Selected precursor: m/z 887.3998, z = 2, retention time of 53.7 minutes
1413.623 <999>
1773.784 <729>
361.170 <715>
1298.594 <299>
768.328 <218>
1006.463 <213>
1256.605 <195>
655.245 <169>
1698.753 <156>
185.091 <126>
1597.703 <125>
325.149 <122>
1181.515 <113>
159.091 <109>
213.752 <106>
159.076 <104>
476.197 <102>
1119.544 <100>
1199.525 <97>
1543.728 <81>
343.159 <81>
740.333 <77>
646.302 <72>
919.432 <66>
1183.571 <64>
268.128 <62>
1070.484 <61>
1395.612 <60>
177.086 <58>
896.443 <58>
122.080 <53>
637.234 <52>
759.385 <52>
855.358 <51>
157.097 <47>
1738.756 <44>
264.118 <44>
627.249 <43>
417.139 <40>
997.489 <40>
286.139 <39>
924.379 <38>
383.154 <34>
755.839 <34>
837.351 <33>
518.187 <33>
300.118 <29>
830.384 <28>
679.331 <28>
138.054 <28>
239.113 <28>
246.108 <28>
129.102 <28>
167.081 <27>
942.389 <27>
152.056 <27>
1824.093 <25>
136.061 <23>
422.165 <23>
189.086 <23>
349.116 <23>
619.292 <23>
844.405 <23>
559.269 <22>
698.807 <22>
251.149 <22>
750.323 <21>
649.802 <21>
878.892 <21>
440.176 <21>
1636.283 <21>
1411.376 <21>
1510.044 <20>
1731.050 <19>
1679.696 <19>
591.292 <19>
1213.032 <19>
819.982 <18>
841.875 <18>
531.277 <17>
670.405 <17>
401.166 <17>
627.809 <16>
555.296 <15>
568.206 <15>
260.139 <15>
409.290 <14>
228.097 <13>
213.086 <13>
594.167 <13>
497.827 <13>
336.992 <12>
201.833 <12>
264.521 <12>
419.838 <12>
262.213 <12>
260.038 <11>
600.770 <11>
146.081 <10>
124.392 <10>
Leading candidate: DDWTHLSSKEVDPSTG
Probability correct: 0.99
Calculated monoisotopic mass: 1772.7853 Da; Precursor mass error: -0.2 ppm; Share of listed intensity explained: 81%; Backbone bonds with an ion: 14 of 15; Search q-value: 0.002; Protein match: Sequestosome-1 (SQSTM1, Q13501); Position in protein: 336-351; Measured neutral mass: 1772.785 Da
Annotation:
mz,ion
1413.623,b12
1773.784,prec
361.170,y4
1298.594,b11
768.328,b6
1006.463,y10
1256.605,y12
655.245,b5
1698.753,b15
185.091,internal-PS
1597.703,b14
1181.515,b10-H2O
159.091,imm. W
159.076,y2-H2O
476.197,y5
1119.544,y11
1199.525,b10
1543.728,y14
343.159,y4-H2O
740.333,a6
919.432,y9
268.128,internal-PST-H2O
1070.484,b9
1395.612,b12-H2O
177.086,y2
637.234,b5-H2O
855.358,b7
157.097,internal-PS-CO
264.118,y3
627.249,a5
417.139,b3
286.139,internal-PST
924.379,b8-H2O
755.839,b13^2
837.351,b7-H2O
518.187,b4
300.118,internal-DPS
679.331,y13^2
239.113,internal-TH
246.108,y3-H2O
167.081,internal-PS-H2O
942.389,b8
189.086,internal-ST
698.807,b12-NH3^2
251.149,internal-HL
750.323,b6-H2O
649.802,b11^2
401.166,internal-DPST
213.086,internal-DP

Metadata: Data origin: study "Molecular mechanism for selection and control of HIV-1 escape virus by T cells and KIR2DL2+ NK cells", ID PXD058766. The study covers Homo sapiens and Human immunodeficiency virus 1. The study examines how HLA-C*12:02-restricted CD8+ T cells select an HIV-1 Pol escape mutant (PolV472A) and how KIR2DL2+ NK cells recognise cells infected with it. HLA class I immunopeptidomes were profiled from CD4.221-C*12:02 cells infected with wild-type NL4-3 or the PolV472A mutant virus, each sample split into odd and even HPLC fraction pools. Data were acquired on peptides that had not been treated with a protease. Mass spectrometer: Q Exactive HF.